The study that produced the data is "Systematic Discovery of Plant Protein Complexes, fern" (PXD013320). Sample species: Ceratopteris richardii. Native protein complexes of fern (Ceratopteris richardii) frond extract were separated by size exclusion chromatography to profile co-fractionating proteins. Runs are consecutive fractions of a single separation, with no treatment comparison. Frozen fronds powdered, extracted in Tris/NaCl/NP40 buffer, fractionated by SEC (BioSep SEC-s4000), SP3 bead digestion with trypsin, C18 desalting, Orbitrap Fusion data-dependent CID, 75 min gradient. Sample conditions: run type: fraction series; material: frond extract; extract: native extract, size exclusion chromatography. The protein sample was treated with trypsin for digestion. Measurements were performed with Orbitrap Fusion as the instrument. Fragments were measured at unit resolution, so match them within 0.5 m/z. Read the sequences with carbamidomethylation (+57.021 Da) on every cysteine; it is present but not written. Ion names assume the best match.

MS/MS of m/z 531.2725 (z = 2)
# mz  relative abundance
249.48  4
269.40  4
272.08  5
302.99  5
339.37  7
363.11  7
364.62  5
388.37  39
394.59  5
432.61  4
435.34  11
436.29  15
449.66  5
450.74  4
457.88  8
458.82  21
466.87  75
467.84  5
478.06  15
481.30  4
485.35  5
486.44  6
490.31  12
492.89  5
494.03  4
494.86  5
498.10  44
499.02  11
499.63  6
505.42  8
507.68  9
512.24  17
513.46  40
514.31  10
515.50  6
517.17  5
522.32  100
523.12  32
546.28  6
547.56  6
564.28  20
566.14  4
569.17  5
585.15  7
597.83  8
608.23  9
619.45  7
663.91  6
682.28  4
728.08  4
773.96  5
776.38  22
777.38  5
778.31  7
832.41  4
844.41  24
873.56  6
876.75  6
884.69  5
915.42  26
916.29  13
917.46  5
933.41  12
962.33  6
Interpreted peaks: y4 436.29, y5 564.28, y7 776.38, y8++ 466.87, b4 498.10, b7 844.41, b8 915.42, y5-H2O 546.28, y8-H2O++ 457.88, b5-H2O 608.23, prec-H2O++ 522.32, b4 M+1 499.02, y7 M+1 777.38, b8 M+1 916.29
Candidates, best first: {"ERPDQFAAK": "95%"}
Mods: none; Molecular formula: C46H72N14O15; Monoisotopic mass: 1060.5302 Da; Matched intensity: 47%; Backbone bonds with an ion: 6 of 8; Neutral mass: 1060.530 Da; Order not fixed by the main ion series: P3-D4, F6-A7